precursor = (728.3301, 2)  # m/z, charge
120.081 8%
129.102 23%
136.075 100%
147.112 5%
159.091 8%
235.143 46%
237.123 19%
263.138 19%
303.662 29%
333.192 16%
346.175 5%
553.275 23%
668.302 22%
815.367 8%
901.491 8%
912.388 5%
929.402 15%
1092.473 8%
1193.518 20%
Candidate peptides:
* VYTYNFN(deam)GYWK (confidence 99%)
Modifications: deamidation on N7
Elemental formula: C72H90N14O19
Theoretical neutral mass: 1454.6507 Da
Residues whose order the peaks leave open: V1-Y2, G8-Y9
Peak identities: 120.081: F immonium, 129.102: y1-18, 136.075: Y immonium, 147.112: y1, 159.091: W immonium, 235.143: a2, 263.138: b2, 333.192: y2, 346.175: b3-18, 553.275: y4, 668.302: y5, 815.367: y6, 912.388: y7-17, 929.402: y7, 1092.473: y8, 1193.518: y9

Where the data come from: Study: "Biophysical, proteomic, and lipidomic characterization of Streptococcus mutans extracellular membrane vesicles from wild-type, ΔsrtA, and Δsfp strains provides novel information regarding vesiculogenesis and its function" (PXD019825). Sample source (organism): Streptococcus mutans serotype C. Peptides were produced with trypsin as the protease. Note that the instrument was Q Exactive HF.